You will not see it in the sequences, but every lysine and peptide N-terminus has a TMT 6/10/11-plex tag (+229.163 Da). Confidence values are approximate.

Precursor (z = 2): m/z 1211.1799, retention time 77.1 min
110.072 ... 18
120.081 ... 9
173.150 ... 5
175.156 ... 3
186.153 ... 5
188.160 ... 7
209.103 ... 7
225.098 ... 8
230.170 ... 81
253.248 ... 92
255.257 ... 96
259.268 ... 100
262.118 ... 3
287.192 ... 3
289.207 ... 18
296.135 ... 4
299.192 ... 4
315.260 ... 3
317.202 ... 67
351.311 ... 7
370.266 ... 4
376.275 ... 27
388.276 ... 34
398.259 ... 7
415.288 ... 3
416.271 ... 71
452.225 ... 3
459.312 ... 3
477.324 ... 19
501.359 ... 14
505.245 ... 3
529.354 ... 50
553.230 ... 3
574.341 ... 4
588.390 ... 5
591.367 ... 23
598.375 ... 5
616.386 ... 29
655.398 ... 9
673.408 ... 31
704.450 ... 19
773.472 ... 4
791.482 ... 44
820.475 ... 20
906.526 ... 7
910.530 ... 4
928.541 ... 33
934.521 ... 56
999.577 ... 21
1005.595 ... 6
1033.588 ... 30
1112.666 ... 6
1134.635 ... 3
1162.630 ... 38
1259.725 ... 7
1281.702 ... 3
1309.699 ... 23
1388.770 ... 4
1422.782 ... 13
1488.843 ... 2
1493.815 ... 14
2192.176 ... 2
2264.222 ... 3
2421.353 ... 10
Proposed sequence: SVLSGFNVEFLAHSLNTK (99%)
Modified residues: only the fixed ones; Theoretical neutral mass: 2420.3469 Da; Error: -0.7 ppm; Observed mass: 2420.345 Da
Peak assignments:
110.072 ... 18 imm(H)
120.081 ... 9 imm(F)
173.150 ... 5 ?
175.156 ... 3 ?
186.153 ... 5 ?
188.160 ... 7 ?
209.103 ... 7 int. AH
225.098 ... 8 int. HS
230.170 ... 81 tag ion
253.248 ... 92 ?
255.257 ... 96 ?
259.268 ... 100 ?
262.118 ... 3 int. FN
287.192 ... 3 ?
289.207 ... 18 a1+
296.135 ... 4 int. AHS
299.192 ... 4 ?
315.260 ... 3 ?
317.202 ... 67 b1+
351.311 ... 7 ?
370.266 ... 4 ?
376.275 ... 27 y1+
388.276 ... 34 a2+
398.259 ... 7 b2-H2O+
415.288 ... 3 ?
416.271 ... 71 b2+
452.225 ... 3 int. HSLN
459.312 ... 3 y2-H2O+
477.324 ... 19 y2+
501.359 ... 14 a3+
505.245 ... 3 ?
529.354 ... 50 b3+
553.230 ... 3 ?
574.341 ... 4 y3-NH3+
588.390 ... 5 a4+
591.367 ... 23 y3+
598.375 ... 5 b4-H2O+
616.386 ... 29 b4+
655.398 ... 9 b5-H2O+
673.408 ... 31 b5+
704.450 ... 19 y4+
773.472 ... 4 y5-H2O+
791.482 ... 44 y5+
820.475 ... 20 b6+
906.526 ... 7 a7+
910.530 ... 4 y6-H2O+
928.541 ... 33 y6+
934.521 ... 56 b7+
999.577 ... 21 y7+
1005.595 ... 6 a8+
1033.588 ... 30 b8+
1112.666 ... 6 y8+
1134.635 ... 3 a9+
1162.630 ... 38 b9+
1259.725 ... 7 y9+
1281.702 ... 3 a10+
1309.699 ... 23 b10+
1388.770 ... 4 y10+
1422.782 ... 13 b11+
1488.843 ... 2 ?
1493.815 ... 14 b12+
2192.176 ... 2 ?
2264.222 ... 3 ?
2421.353 ... 10 precursor+

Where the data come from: The sample was obtained from Lathyrus oleraceus subsp. oleraceus. Conditions of this sample: material: seed protein isolate. Proteins were proteolysed with trypsin. Instrument of acquisition: Q Exactive.